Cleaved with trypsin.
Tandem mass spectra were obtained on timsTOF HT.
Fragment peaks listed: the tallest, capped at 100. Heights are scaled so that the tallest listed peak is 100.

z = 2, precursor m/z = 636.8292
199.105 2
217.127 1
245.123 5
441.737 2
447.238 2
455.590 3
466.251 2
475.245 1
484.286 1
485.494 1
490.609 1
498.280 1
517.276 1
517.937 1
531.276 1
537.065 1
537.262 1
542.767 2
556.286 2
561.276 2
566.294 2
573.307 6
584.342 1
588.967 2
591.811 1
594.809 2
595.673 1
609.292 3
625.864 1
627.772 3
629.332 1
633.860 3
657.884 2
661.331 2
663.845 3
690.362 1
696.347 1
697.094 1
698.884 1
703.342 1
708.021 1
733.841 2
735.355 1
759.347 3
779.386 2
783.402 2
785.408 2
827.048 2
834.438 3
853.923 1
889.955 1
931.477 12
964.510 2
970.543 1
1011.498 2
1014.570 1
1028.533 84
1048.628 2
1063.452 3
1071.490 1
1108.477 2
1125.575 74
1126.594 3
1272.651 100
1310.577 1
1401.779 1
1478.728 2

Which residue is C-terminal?
Phenylalanine (F).

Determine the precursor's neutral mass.
First m/z − 1.00728, then × 2: 1271.644 Da.

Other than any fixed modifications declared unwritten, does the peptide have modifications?
No, none to report.

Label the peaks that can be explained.
1272.651 (prec), 1028.533 (y9), 1125.575 (y10), 931.477 (y8), 573.307 (y5), 834.438 (y7), 1011.498 (y9-NH3), 779.386 (b7-H2O), 466.251 (y8++), 556.286 (y5-NH3)

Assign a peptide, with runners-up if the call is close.
FPPPNFPGPRF (prob. 99%)